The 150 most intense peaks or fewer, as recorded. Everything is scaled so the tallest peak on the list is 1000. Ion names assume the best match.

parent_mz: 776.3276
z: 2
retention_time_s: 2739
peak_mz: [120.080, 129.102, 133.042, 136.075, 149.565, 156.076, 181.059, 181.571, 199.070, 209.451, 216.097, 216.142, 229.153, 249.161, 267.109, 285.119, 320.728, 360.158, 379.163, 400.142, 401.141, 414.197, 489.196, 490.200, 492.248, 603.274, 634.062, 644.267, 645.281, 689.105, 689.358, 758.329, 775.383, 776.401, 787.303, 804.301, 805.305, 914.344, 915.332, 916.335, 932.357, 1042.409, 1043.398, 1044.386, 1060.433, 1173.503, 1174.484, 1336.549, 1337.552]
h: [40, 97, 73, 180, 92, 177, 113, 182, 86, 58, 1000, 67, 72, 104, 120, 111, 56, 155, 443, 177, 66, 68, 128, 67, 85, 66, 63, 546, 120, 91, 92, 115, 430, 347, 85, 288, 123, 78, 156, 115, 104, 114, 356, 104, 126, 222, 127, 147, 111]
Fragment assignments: 120.080 is imm F, 133.042 is imm C(cam), 136.075 is imm Y, 156.076 is y(1), 199.070 is b(2)-17, 216.097 is b(2), 267.109 is y(2)-18, 285.119 is y(2), 360.158 is int. PFD, 379.163 is b(3), 400.142 is y(3), 489.196 is int. PFDE, 490.200 is int. PFDE iso1, 492.248 is b(4), 603.274 is b(5)-17, 644.267 is y(5), 804.301 is y(6), 805.305 is y(6) iso1, 914.344 is y(7)-18, 915.332 is y(7)-17, 916.335 is y(7)-17 iso1, 932.357 is y(7), 1042.409 is y(8)-18, 1043.398 is y(8)-17, 1060.433 is y(8), 1173.503 is y(9), 1336.549 is y(10), 1337.552 is y(10) iso1
Match: SQYLQQC(cam)PFDEH
How sure: high, 99%
Modifications: carbamidomethylation on C7 | Theoretical neutral mass: 1550.6460 Da | Mass error: -3.4 ppm | Cleavages seen: 9 of 11 | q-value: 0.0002 | Source protein: Albumin (ALB, P02769) | Position in protein: 52-63 | Neutral mass: 1550.641 Da | Stretches of unproven order: S1-Q2, P8-F9

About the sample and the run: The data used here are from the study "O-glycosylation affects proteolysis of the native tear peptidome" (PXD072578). Taxonomy: Homo sapiens. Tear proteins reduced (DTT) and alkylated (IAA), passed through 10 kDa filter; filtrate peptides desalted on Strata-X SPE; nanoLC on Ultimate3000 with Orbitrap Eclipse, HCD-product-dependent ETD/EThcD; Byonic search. The sample: material: tear fluid; extract: endogenous peptides (10 kDa filtrate). Note that the peptides were measured with no protease digestion. The fragmentation method was HCD, and the measurements were made on Orbitrap Eclipse.